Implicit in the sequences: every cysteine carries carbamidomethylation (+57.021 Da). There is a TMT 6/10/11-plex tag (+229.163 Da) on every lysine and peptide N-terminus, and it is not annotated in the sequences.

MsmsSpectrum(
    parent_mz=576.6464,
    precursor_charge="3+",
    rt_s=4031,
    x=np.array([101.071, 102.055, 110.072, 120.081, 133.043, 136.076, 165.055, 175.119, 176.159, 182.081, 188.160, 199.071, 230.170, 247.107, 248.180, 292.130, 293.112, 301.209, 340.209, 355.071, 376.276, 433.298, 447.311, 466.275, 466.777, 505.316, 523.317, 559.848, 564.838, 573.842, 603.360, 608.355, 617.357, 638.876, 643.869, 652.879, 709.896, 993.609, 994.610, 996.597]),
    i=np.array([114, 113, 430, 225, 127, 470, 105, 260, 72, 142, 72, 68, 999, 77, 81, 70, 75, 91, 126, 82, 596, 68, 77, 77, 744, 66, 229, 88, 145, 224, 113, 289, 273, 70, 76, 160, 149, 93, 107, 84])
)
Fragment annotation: 182.081 is y1 +Y; 466.777 is b4++; 523.317 is b5++ +L; 573.842 is b6++ +T; 617.357 is b7++ +S; 652.879 is b8++ +A; 709.896 is b9++ +N; 292.130 is y2-H2O; 293.112 is y2-NH3; 564.838 is b6-H2O++; 608.355 is b7-H2O++; 643.869 is b8-H2O++; 101.071 is Q immonium; 102.055 is E immonium; 136.076 is Y immonium; 230.170 is cleaved tag
Assignment: EKTDLTSANQY
Certainty: confident, 99%
Molecular formula: C69[13C]8H124N16[15N]2O26
Calculated mass: 1726.9143 Da
Error: +1.8 ppm
Matched intensity: 57%
Backbone bonds with an ion: 7 of 10
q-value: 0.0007
From protein: Complement C3 (C3, A0A8C0NYP3)
Position in protein: 122-132
Organism: Canis lupus
Measured neutral mass: 1726.917 Da

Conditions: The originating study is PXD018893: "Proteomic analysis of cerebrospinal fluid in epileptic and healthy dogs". Species of origin: Canis lupus familiaris. Sample conditions: material: cerebrospinal fluid. The proteins underwent trypsin digestion. For these measurements the instrument was Q Exactive Plus.